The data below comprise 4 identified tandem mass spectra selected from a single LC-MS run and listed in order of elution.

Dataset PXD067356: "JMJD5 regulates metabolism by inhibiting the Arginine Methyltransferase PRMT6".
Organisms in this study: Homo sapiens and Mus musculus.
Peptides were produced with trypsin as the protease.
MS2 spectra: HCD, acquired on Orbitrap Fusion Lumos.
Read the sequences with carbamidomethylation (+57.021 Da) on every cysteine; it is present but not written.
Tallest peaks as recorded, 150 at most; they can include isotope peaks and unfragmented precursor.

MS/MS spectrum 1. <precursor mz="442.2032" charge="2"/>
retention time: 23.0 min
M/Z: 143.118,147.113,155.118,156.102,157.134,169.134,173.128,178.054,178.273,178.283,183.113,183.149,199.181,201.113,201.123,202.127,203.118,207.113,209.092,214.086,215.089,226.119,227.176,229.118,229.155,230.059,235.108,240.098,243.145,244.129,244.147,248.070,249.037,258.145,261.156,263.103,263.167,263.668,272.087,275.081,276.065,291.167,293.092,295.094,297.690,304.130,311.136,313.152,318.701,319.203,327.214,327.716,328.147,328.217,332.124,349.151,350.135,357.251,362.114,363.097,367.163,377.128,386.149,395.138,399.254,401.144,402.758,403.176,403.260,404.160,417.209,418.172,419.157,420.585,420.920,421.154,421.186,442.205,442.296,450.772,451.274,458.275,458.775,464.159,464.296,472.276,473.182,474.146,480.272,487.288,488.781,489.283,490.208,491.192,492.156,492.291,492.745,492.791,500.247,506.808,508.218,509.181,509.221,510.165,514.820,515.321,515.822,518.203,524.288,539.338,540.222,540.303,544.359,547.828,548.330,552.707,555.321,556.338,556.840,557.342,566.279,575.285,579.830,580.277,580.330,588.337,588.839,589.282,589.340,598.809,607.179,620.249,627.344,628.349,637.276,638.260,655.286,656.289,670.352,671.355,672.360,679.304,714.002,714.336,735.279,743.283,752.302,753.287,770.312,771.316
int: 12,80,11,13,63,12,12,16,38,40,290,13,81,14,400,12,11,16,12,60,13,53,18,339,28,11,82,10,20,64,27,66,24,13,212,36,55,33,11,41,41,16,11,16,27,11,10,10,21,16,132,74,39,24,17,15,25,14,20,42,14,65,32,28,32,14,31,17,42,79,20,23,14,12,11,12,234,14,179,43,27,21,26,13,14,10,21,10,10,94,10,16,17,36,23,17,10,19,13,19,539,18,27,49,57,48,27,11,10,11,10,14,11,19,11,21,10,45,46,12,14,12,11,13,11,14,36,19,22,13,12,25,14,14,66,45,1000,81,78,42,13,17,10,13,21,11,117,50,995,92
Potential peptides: {"LDFSCNK": "firm"}
What each peak is:
- 655.286: y_5
- 770.312: y_6
- 508.218: y_4
- 201.123: a_2
- 229.118: b_2
- 421.186: y_3
- 261.156: y_2
- 752.302: y_6-H2O
- 771.316: y_6 13C
- 235.108: internal-FS
- 656.289: y_5 13C
- 147.113: y_1
- 404.160: y_3-NH3
- 637.276: y_5-H2O
- 248.070: internal-SC
- 377.128: internal-FSC-H2O
- 244.129: y_2-NH3
- 753.287: y_6-NH3
- 510.165: internal-DFSC
- 638.260: y_5-NH3
- 275.081: internal-CN
- 328.147: y_5^2
- 263.103: internal-DF
- 491.192: y_4-NH3
- 395.138: internal-FSC
- 509.221: y_4 13C
- 350.135: internal-DFS
- 362.114: internal-SCN
- 243.145: y_2-H2O
- 509.181: internal-FSCN
- 490.208: y_4-H2O
- 332.124: internal-DFS-H2O
- 403.176: y_3-H2O
- 207.113: internal-FS-CO
- 442.205: precursor^2
- 202.127: a_2 13C
- 230.059: internal-SC-H2O

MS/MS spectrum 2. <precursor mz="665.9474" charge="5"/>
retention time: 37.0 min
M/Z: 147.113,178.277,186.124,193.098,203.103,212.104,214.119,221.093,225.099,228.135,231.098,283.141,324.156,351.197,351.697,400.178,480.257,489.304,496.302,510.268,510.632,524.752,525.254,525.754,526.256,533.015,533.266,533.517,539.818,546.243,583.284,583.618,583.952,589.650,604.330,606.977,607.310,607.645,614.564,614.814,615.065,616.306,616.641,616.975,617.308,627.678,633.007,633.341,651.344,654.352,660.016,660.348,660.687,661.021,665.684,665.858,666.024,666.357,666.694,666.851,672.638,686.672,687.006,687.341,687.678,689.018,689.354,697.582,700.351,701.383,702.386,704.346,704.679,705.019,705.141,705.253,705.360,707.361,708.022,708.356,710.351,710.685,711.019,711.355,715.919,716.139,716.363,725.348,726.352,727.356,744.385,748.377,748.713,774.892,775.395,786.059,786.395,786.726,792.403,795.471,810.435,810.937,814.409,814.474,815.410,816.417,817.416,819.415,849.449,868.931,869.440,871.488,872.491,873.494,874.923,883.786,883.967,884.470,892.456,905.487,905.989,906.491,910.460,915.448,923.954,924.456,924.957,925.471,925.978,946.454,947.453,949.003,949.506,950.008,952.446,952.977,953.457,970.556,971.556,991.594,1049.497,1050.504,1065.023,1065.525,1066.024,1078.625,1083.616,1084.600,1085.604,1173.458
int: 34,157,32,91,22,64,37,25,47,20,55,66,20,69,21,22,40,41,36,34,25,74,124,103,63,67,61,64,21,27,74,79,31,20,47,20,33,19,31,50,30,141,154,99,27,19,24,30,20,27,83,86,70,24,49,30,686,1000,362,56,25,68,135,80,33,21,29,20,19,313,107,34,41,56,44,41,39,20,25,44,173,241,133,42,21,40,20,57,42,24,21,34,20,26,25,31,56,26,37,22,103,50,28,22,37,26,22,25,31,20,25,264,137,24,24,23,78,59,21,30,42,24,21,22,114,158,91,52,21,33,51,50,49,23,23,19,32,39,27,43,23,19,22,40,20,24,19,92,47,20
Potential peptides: {"HSPSHPVGPKPHLDNM[Oxidation]VPNALNVGLPDLQTK": "good"}
What each peak is:
- 701.383: y_6
- 871.488: y_8
- 710.685: b_20^3 13C
- 710.351: b_20^3
- 924.456: b_17^2 13C
- 616.641: b_17^3 13C
- 616.306: b_17^3
- 872.491: y_8 13C
- 687.006: b_19^3 13C
- 711.019: b_20^3 13C2
- 923.954: b_17^2
- 702.386: y_6 13C
- 616.975: b_17^3 13C2
- 1084.600: y_10
- 924.957: b_17^2 13C2
- 687.341: b_19^3 13C2
- 583.618: b_16^3 13C
- 583.284: b_16^3
- 351.197: y_6^2
- 686.672: b_19^3
- 283.141: internal-PNA
- 786.395: b_22^3 13C
- 1085.604: y_10 13C
- 604.330: y_5
- 225.099: b_2
- 711.355: b_20^3 13C3
- 489.304: y_4
- 1065.525: b_20^2 13C
- 970.556: y_9
- 510.268: internal-PNALN
- 147.113: y_1
- 687.678: b_19^3 13C3
- 786.059: b_22^3
- 583.952: b_16^3 13C2
- 617.308: b_17^3 13C3
- 546.243: b_5
- 971.556: y_9 13C
- 786.726: b_22^3 13C2
- 873.494: y_8 13C2
- 1065.023: b_20^2
- 814.474: y_7
- 915.448: b_17-NH3^2
- 351.697: y_6^2 13C
- 1066.024: b_20^2 13C2

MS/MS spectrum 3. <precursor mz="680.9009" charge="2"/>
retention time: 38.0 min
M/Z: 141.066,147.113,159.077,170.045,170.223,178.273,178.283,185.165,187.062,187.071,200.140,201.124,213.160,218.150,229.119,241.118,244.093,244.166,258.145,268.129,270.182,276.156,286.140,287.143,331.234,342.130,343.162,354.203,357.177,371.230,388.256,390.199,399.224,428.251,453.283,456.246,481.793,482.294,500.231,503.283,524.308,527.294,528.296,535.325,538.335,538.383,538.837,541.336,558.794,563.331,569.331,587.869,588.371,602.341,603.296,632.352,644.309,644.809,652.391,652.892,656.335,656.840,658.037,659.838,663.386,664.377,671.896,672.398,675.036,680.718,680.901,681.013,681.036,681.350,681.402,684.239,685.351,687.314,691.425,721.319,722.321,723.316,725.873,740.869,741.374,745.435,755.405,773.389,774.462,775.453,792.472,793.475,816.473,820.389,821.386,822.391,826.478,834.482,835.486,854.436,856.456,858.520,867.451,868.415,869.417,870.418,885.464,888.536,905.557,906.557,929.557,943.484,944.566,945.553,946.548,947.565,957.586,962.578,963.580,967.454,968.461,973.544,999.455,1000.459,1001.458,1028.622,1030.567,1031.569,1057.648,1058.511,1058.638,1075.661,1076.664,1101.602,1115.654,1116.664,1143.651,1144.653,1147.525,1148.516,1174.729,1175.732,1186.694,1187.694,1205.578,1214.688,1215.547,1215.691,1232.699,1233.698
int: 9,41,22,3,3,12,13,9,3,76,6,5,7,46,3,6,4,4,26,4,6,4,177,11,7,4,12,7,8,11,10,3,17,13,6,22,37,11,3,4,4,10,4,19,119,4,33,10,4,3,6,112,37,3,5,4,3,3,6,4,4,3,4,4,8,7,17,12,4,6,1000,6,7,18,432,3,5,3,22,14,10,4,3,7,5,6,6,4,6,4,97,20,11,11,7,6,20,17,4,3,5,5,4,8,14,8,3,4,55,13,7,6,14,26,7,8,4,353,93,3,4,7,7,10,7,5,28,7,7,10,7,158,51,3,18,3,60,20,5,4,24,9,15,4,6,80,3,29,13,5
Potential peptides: {"GEVLGITRFGLAK": "firm"}
What each peak is:
- 680.901: precursor^2
- 962.578: y_9
- 286.140: b_3
- 1075.661: y_10
- 538.335: y_10^2
- 587.869: y_11^2
- 792.472: y_7
- 963.580: y_9 13C
- 1214.688: b_12
- 187.071: b_2
- 1143.651: b_11
- 905.557: y_8
- 1076.664: y_10 13C
- 218.150: y_2
- 147.113: y_1
- 588.371: y_11^2 13C
- 481.793: y_9^2
- 538.837: y_10^2 13C
- 1215.691: b_12 13C
- 1030.567: b_10
- 945.553: y_9-NH3
- 258.145: a_3
- 1174.729: y_11
- 691.425: y_6
- 456.246: b_5
- 159.077: a_2
- 1144.653: b_11 13C
- 826.478: b_8
- 793.475: y_7 13C
- 535.325: y_5
- 1115.654: a_11
- 399.224: b_4
- 671.896: precursor-H2O^2
- 1186.694: a_12
- 944.566: y_9-H2O
- 906.557: y_8 13C
- 428.251: a_5
- 672.398: precursor-H2O^2 13C
- 287.143: b_3 13C
- 482.294: y_9^2 13C
- 371.230: y_4-NH3
- 541.336: a_6
- 388.256: y_4
- 185.165: internal-VL-CO
- 1175.732: y_11 13C
- 1057.648: y_10-H2O
- 331.234: y_3
- 973.544: b_9
- 213.160: internal-VL
- 1031.569: b_10 13C
- 1058.638: y_10-NH3
- 946.548: y_9-NH3 13C
- 453.283: y_8^2
- 200.140: y_2-H2O
- 569.331: b_6
- 652.391: y_12^2
- 270.182: internal-VLG
- 774.462: y_7-H2O
- 201.124: y_2-NH3
- 775.453: y_7-NH3
- 652.892: y_12^2 13C
- 268.129: b_3-H2O
- 888.536: y_8-NH3
- 1187.694: a_12 13C
- 1116.664: a_11 13C
- 229.119: internal-EV

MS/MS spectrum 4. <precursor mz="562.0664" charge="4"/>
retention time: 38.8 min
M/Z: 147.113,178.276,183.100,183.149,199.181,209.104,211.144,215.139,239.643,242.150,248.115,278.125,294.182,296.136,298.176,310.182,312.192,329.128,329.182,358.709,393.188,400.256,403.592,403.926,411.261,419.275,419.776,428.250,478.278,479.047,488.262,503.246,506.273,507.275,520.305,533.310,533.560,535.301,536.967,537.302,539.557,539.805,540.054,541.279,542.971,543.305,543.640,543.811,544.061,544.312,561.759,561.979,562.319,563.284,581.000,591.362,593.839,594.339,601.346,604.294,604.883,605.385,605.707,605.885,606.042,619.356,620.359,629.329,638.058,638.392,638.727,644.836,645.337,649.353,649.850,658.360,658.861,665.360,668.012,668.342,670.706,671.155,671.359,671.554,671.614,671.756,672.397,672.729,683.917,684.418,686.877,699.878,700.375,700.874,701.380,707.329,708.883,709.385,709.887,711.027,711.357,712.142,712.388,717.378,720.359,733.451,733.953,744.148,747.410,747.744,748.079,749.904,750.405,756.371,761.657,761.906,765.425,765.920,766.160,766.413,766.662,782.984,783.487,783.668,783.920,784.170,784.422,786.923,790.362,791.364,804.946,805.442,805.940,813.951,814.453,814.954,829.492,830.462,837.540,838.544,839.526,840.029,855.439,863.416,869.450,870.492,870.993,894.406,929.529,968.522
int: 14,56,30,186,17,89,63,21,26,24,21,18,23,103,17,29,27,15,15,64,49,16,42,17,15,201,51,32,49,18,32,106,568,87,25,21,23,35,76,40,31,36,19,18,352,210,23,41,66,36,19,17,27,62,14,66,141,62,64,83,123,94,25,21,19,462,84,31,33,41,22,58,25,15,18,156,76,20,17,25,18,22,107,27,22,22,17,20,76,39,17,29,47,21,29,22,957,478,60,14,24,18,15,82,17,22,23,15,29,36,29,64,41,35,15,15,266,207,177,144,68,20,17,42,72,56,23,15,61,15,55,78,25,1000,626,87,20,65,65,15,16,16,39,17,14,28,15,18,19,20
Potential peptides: {"HASPILPITEFSDIPRRAPK": "firm"}
What each peak is:
- 813.951: y_14^2
- 708.883: y_12^2
- 814.453: y_14^2 13C
- 506.273: b_5
- 709.385: y_12^2 13C
- 619.356: b_6
- 542.971: y_14^3
- 765.425: y_13^2
- 543.305: y_14^3 13C
- 765.920: y_13^2 13C
- 419.275: y_7^2
- 183.149: internal-PI-CO
- 658.360: y_11^2
- 593.839: y_10^2
- 296.136: b_3
- 209.104: b_2
- 814.954: y_14^2 13C2
- 507.275: b_5 13C
- 620.359: b_6 13C
- 805.442: y_14-NH3^2
- 658.861: y_11^2 13C
- 591.362: a_6
- 837.540: y_7
- 358.709: b_7^2
- 601.346: b_6-H2O
- 211.144: internal-PI
- 594.339: y_10^2 13C
- 709.887: y_12^2 13C2
- 804.946: y_14-H2O^2
- 419.776: y_7^2 13C
- 478.278: a_5
- 393.188: b_4
- 700.375: y_12-H2O^2 13C
- 488.262: b_5-H2O
- 701.380: y_12-H2O^2 13C3
- 310.182: b_6^2
- 699.878: y_12-H2O^2
- 870.492: y_15^2
- 312.192: internal-PIT
- 520.305: y_9^2
- 805.940: y_14-NH3^2 13C
- 543.640: y_14^3 13C2
- 294.182: internal-PIT-H2O
- 215.139: internal-IT
- 700.874: y_12-H2O^2 13C2
- 829.492: b_8
- 649.850: y_11-NH3^2
- 278.125: b_3-H2O
- 298.176: y_3-NH3
- 870.993: y_15^2 13C
- 838.544: y_7 13C
- 411.261: internal-SPIL
- 649.353: y_11-H2O^2
- 147.113: y_1